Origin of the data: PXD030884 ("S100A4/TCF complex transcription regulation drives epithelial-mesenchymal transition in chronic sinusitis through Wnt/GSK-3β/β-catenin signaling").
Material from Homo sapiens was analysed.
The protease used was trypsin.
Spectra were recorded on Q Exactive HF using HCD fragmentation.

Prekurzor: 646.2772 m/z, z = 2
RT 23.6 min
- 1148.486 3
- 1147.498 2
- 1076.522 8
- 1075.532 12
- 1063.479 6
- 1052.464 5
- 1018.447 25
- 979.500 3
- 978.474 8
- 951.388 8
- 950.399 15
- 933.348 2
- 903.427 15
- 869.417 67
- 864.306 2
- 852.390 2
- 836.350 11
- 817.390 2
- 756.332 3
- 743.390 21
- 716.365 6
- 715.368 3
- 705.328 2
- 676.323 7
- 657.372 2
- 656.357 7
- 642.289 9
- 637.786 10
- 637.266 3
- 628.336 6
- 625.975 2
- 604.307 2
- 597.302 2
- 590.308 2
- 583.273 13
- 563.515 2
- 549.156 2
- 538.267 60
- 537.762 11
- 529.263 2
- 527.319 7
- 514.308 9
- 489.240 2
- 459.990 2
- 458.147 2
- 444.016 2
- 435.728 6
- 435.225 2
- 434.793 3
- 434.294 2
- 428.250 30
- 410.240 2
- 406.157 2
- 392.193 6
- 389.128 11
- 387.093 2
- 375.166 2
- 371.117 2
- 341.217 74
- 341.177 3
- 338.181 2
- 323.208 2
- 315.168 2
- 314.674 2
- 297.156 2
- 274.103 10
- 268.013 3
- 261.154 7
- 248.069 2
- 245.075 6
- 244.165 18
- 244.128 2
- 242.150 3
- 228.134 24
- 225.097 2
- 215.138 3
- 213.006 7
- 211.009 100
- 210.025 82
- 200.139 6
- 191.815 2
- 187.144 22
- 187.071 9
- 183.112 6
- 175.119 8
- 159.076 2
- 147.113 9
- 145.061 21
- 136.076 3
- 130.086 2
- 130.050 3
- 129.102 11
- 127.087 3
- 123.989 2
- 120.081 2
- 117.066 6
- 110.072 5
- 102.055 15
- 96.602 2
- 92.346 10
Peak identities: 147.113 y1+; 244.165 y2+; 341.217 y3+; 428.250 y4+; 527.319 y5+; 656.357 y6+; 743.390 y7+; 903.427 y8+; 1018.447 y9+; 1147.498 y10+; 145.061 b2+; 274.103 b3+; 389.128 b4+; 549.156 b5+; 864.306 b8+; 129.102 y1-H2O+; 130.086 y1-NH3+; 323.208 y3-H2O+; 410.240 y4-H2O+; 371.117 b4-H2O+; 117.066 a2+; 637.266 p-H2O++; 102.055 immonium E
Hits:
1. SGEDC(cam)SEVSPPK, 0.99
Formula: C51H82N14O23S
Calculated monoisotopic mass: 1290.5398 Da
Mass error: +0.0 ppm
Share of listed intensity explained: 30%
From protein: Tenascin (TNC, P24821)
Residues: 616-627
Organism: Homo sapiens
Measured neutral mass: 1290.540 Da
Termini: one end was not made by the enzyme
Stretches of unproven order: S1-G2